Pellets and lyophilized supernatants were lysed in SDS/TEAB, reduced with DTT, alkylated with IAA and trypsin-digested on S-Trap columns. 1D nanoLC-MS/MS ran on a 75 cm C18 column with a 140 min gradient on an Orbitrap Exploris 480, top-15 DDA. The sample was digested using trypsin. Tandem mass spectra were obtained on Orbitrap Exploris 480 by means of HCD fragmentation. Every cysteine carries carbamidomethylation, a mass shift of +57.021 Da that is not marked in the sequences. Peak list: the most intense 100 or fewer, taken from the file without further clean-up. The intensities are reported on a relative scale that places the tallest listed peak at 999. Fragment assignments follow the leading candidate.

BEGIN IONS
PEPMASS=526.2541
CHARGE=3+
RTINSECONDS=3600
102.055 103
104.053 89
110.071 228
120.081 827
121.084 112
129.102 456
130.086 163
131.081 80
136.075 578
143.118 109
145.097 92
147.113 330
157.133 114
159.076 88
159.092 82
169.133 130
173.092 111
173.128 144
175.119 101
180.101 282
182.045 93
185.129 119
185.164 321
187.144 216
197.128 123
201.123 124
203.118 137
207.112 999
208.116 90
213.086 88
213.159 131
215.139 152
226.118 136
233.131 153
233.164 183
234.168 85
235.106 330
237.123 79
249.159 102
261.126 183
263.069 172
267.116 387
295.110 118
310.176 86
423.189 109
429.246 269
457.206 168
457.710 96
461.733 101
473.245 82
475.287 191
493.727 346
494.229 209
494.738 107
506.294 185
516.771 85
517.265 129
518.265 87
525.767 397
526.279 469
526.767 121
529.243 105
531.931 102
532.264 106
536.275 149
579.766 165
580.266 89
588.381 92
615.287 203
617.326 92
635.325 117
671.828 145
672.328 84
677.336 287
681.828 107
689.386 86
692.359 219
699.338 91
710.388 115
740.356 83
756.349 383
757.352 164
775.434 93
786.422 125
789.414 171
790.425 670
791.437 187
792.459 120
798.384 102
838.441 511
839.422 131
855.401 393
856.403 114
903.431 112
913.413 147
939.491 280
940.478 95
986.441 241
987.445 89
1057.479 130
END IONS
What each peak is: a2 = 207.112, Imm-F = 120.081, Imm-Y = 136.075, y1-H2O = 129.102, y7 = 855.401, y8++ = 493.727, y1 = 147.113, b2 = 235.106, y8 = 986.441, y8++ 13C = 494.229, y11++ = 615.287, y10++ = 579.766, y1-NH3 = 130.086, y12++ = 671.828, y9 = 1057.479, y7 13C = 856.403, Imm-F 13C = 121.084, y9++ = 529.243, Imm-E = 102.055, y6 = 798.384, a2 13C = 208.116, Imm-M = 104.053, y10++ 13C = 580.266, y8 13C = 987.445, y12++ 13C = 672.328
Proposed peptides:
1. SFLATAMGYEACKK, probability 99%
Modified residues: only the fixed ones; Elemental formula: C69H109N17O21S2; Calculated monoisotopic mass: 1575.7425 Da; Mass error: -1.3 ppm; Explained intensity: 35%; Bonds covered: 8 of 13; Neutral mass: 1575.740 Da; Order not shown by the fragments: S1-F2, Y9-K13
Another precursor seems to contribute: ITGAGFPVYK [z=2] - b2 = 215.139, y2 = 310.176, y4 = 506.294, y6 = 710.388, y8 = 838.441, y9 = 939.491